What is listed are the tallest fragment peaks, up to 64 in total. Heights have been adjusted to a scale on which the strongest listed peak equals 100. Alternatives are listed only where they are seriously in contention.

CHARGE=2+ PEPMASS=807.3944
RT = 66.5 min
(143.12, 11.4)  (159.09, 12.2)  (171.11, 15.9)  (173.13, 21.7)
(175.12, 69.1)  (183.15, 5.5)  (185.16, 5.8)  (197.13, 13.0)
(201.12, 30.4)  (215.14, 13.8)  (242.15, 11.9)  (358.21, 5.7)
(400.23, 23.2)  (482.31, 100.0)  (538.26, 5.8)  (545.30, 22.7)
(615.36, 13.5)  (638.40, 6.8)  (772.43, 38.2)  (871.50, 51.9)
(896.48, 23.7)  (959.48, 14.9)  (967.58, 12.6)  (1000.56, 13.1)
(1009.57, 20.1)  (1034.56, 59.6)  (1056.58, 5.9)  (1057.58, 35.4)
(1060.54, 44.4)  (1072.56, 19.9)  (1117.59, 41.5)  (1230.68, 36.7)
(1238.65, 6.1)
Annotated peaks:
  175.12 y1 +R
  545.30 y5
  772.43 y7 +NL
  871.50 y8 +V
  1034.56 y9 +Y
  1238.65 y11 +GF
Leading candidate: AGMDGFYVNLGEALR with an M+1 precursor
Estimated confidence: probable
Runners-up: nothing close
Chemical formula: C71H109N19O22S
Share of listed intensity explained: 30%
Bond coverage: 6 of 14

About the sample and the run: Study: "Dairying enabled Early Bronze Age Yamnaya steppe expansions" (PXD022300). Calculus decalcified in EDTA; proteins digested with trypsin by filter-aided sample preparation or SP3; C18 StageTip cleanup; nanoLC-MS/MS on a C18 HSS T3 column, data-dependent HCD on a Q Exactive HF or a Q Exactive. Sample conditions: organism: Homo sapiens; material: dental calculus (ancient). Protein cleavage by trypsin. Data acquired on Q Exactive HF.